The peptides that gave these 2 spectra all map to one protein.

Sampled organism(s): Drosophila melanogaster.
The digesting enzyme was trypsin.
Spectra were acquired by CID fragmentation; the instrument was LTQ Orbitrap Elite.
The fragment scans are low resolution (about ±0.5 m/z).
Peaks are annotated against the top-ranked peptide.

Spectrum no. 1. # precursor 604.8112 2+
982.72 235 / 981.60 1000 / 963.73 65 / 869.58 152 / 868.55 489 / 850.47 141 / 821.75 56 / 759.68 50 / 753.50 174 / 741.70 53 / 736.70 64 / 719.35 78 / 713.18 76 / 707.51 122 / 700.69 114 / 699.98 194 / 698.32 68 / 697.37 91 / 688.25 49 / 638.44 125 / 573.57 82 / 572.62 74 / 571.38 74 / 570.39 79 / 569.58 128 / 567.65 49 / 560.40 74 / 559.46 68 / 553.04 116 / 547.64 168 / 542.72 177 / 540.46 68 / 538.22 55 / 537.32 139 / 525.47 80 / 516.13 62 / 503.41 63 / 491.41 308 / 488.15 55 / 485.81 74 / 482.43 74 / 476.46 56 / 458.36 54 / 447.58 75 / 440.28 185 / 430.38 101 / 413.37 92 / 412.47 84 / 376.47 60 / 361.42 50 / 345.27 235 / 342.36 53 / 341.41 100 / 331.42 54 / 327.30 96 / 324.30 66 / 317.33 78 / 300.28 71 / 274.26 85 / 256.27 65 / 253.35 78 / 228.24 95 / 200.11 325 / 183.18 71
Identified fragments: 376.47 is y3, 491.41 is y4, 638.44 is y5, 753.50 is y6, 868.55 is y7, 981.60 is y8, 228.24 is b2, 341.41 is b3, 571.38 is b5, 850.47 is y7-H2O, 324.30 is b3-NH3, 200.11 is a2, 869.58 is y7+i, 982.72 is y8+i
ID: NILDDFDKTK, 99%

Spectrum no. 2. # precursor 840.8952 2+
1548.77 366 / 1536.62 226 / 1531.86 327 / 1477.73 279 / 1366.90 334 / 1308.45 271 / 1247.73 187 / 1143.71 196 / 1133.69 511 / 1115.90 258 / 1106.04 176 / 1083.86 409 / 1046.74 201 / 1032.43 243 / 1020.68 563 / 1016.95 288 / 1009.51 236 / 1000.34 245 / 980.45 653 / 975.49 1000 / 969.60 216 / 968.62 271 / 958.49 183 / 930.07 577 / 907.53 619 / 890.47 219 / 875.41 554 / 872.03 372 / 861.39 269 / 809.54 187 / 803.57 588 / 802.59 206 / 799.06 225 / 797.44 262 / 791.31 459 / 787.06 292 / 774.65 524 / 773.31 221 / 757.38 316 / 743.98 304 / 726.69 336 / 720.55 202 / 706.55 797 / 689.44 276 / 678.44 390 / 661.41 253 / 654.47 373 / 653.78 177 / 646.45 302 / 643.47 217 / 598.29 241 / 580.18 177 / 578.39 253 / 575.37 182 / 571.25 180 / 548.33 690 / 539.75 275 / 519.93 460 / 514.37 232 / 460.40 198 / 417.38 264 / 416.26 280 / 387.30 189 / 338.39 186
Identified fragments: 548.33 is y5, 661.41 is y6, 774.65 is y7, 861.39 is y8, 975.49 is y9, 1366.90 is y12, 706.55 is b6, 907.53 is b8, 1020.68 is b9, 1133.69 is b10, 1247.73 is b11, 1477.73 is b13, 1548.77 is b14, 416.26 is y4-H2O, 643.47 is y6-H2O, 958.49 is y9-NH3, 689.44 is b6-NH3, 802.59 is b7-H2O, 890.47 is b8-NH3, 678.44 is a6
ID: SLNPFFNSLLNDDAN, 99%

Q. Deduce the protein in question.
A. Eukaryotic translation initiation factor 4G1, isoform B (eIF4G1, A8DZ29).